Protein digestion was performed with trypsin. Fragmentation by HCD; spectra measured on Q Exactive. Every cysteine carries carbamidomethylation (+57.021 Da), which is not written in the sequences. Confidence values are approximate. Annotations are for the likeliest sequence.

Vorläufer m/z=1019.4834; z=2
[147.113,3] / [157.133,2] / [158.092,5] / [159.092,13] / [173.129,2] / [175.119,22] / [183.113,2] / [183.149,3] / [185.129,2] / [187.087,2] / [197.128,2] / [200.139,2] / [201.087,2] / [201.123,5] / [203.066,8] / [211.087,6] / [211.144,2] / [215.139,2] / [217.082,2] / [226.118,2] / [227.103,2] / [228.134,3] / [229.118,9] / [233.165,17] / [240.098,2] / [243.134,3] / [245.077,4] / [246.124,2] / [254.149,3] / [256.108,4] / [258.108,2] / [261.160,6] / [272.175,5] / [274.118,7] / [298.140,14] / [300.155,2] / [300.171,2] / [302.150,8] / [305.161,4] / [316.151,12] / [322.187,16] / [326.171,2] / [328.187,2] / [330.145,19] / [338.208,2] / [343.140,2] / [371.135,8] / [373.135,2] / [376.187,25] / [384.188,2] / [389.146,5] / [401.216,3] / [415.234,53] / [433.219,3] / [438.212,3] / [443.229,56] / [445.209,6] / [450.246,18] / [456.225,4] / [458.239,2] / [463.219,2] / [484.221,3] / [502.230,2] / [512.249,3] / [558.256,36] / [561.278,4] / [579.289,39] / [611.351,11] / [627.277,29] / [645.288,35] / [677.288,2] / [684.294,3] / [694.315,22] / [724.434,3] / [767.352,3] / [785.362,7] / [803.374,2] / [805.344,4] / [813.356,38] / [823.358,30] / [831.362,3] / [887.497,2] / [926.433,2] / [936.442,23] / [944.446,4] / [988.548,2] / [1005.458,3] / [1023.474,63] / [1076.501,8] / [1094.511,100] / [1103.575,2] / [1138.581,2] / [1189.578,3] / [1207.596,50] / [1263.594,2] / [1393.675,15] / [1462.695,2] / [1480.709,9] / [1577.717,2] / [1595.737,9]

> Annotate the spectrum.
175.119 [y1 +R] | 322.187 [y2 +F] | 450.246 [y3 +Q] | 579.289 [y4 +E] | 694.315 [y5 +D] | 823.358 [y6 +E] | 936.442 [y7 +L] | 1023.474 [y8 +S] | 1094.511 [y9 +A] | 1207.596 [y10 +I] | 1393.675 [y11 +W] | 1480.709 [y12 +S] | 1595.737 [y13 +D] | 330.145 [b3 +(-17.03)-QAF] | 443.229 [b4 +I] | 558.256 [b5 +D] | 645.288 [b6 +S] | 831.362 [b7 +W] | 944.446 [b8 +I] | 158.092 [y1-NH3] | 305.161 [y2-NH3] | 433.219 [y3-NH3] | 561.278 [y4-H2O] | 677.288 [y5-NH3] | 805.344 [y6-H2O] | 1005.458 [y8-H2O] | 1076.501 [y9-H2O] | 1189.578 [y10-H2O] | 1462.695 [y12-H2O] | 1577.717 [y13-H2O] | 627.277 [b6-H2O] | 813.356 [b7-H2O] | 926.433 [b8-H2O] | 302.150 [a3] | 415.234 [a4] | 803.374 [a7] | 157.133 [int(IA-CO)] | 173.129 [int(SL-CO)] | 183.113 [int(SL-H2O)] | 185.129 [int(IA)] | 201.123 [int(SL)] | 203.066 [int(DS)] | 215.139 [int(LE-CO)] | 217.082 [int(ED-CO)] | 229.118 [int(ID)] | 233.165 [int(FI-CO)] | 240.098 [int(EQ-H2O)] | 243.134 [int(LE)] | 245.077 [int(ED)] | 246.124 [int(SW-CO)] | 256.108 [int(SW-H2O)] | 258.108 [int(EQ)] | 261.160 [int(FI)] | 272.175 [int(WI-CO)] | 274.118 [int(SW)] | 298.140 [int(IDS-H2O)] | 300.171 [int(WI)] | 316.151 [int(IDS)] | 371.135 [int(DSW-H2O)] | 373.135 [int(DEQ)] | 376.187 [int(FID)] | 389.146 [int(DSW)] | 458.239 [int(SWIA)] | 463.219 [int(FIDS)] | 502.230 [int(IDSW)] | 159.092 [imm W]

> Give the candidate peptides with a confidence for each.
* (-17.03)-QAFIDSWIASLEDEQFR: 99%

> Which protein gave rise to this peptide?
HTH-type transcriptional regulator LuxT (luxT, B6ERN7), residues 81 to 97.